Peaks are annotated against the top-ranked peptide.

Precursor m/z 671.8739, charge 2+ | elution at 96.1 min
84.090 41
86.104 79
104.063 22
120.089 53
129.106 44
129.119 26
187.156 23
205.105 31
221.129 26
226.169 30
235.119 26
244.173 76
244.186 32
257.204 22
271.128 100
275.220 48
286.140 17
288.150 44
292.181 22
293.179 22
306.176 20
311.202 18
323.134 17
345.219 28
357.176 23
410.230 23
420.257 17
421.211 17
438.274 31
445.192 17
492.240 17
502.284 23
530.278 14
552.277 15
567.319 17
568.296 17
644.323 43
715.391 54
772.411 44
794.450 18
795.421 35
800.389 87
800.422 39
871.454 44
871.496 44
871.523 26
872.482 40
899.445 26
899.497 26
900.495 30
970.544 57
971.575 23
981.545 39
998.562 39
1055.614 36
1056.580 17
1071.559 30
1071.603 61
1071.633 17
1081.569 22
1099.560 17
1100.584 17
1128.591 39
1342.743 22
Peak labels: 345.22 y(3) +TPK, 1055.61 y(10), 288.15 b(2) +MR, 530.28 b(4) +LE, 644.32 b(5) +N, 800.42 b(7) +VG, 899.50 b(8) +V, 998.56 b(9) +V, 292.18 y(6)-NH3^2, 271.13 b(2)-NH3, 502.28 a(4)
Interpretation: MRLENVGVVTPK
Probability correct: 0.90
Modified residues: none; Elemental formula: C58H103N17O17S; Monoisotopic mass: 1341.7439 Da; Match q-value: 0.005; Observed mass: 1341.733 Da

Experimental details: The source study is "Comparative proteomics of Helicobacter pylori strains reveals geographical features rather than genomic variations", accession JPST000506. The digesting enzyme was trypsin.